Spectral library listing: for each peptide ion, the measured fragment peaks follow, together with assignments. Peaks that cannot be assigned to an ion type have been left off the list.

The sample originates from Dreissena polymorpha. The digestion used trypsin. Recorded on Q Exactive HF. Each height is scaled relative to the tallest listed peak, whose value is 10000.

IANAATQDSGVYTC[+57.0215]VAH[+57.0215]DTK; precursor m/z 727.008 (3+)
<pre>
	157.13 <6479> a2
	158.09 <1602> int AN-CO
	185.13 <7445> b2
	186.09 <7666> int AN
	230.11 <1320> int TQ
	244.09 <966> int QD
	248.16 <5634> y2
	257.12 <5478> int ANA
	299.17 <6300> b3
	310.11 <1063> int H[+57.0215]D
	328.16 <1265> int ANAA
	345.14 <3051> int TQD
	363.19 <1061> y3
	557.27 <4090> y4
	628.30 <4538> y5
	645.31 <1442> y11-H2O++
	654.30 <968> y11++
	721.33 <1448> precursor-NH3+++
	810.85 <2832> y14-NH3++
	869.89 <1131> y15++
	887.41 <4298> y7
	970.44 <1136> y8-H2O
	988.46 <7302> y8
	989.44 <3739> y18-NH3++
	1133.50 <1252> y9-H2O
	1151.51 <10000> y9
	1250.60 <1315> y10
	1307.60 <3768> y11
	1394.64 <4181> y12
	1509.66 <4772> y13
</pre>
Probability: 90%